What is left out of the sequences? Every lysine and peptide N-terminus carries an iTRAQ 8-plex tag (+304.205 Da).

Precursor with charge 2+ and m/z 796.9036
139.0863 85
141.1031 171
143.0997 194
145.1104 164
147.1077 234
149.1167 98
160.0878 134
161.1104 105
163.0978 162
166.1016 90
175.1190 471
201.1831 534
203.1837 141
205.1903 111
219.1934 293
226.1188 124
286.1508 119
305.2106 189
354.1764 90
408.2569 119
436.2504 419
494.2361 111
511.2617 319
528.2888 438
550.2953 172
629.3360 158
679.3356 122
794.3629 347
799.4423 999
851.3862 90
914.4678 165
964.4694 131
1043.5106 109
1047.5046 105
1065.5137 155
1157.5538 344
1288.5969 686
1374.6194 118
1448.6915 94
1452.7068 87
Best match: MNEDGLTPQQR (almost certain)
Chemical formula: C58[13C]7H109N20[15N]O23S; Calculated monoisotopic mass: 1591.7931 Da; Explained intensity: 59%; Backbone bonds with an ion: 8 of 10; Source protein: Hippocalcin-like protein 4 (A0A3Q1FWV4); Organism: Acanthochromis polyacanthus
Peak labels: 175.1190 -> y1, 528.2888 -> y4, 629.3360 -> y5, 799.4423 -> y7, 914.4678 -> y8, 1043.5106 -> y9, 1157.5538 -> y10, 436.2504 -> b1, 550.2953 -> b2, 679.3356 -> b3, 794.3629 -> b4, 851.3862 -> b5, 964.4694 -> b6, 1065.5137 -> b7, 286.1508 -> y2-NH3, 511.2617 -> y4-NH3, 1047.5046 -> b7-H2O, 408.2569 -> a1, 226.1188 -> int. PQ, 354.1764 -> int. PQQ, 305.2106 -> tag ion

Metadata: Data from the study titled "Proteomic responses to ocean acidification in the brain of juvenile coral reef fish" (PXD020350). Species of origin: Acanthochromis polyacanthus. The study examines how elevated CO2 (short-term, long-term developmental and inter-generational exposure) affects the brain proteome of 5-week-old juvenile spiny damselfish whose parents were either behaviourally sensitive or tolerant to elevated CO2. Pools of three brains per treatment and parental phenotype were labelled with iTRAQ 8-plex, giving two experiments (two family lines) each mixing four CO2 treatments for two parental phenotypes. Conditions of this sample: material: whole brain; time: juvenile, 5 weeks old; extract: protein, tryptic peptides, SCX fractionated; mixed channels: control and elevated CO2 (short-term, long-term, inter-generational) for sensitive and tolerant parental phenotypes. Proteolysis: trypsin. Mass spectrometer used: Q Exactive HF.